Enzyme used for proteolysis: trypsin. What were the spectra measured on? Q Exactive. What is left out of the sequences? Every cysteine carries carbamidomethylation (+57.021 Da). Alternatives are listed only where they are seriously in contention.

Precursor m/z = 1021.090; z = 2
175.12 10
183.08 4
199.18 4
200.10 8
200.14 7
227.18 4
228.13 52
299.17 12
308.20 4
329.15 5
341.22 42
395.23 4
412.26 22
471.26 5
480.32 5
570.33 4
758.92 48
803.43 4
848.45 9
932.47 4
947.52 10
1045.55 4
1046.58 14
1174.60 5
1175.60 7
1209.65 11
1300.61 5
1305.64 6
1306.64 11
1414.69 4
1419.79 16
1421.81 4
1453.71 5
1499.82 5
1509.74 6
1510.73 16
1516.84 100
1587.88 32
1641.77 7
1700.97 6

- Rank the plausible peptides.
  INLIAPPLYVVTTQTLER
Match probability: 99%

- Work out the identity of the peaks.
  y1 at 175.12, internal LI-CO at 199.18, a2 at 200.14, internal LI at 227.18, b2 at 228.13, internal PPL at 308.20, b3 at 341.22, internal NLIA at 412.26, internal PPLY at 471.26, internal PPLYV at 570.33, y13²⁺ at 758.92, y7 at 848.45, y8 at 947.52, y9 at 1046.58, y10 at 1209.65, y12 at 1419.79, y13-NH3 at 1499.82, y13 at 1516.84, y14 at 1587.88, y15 at 1700.97

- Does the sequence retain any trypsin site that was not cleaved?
  None.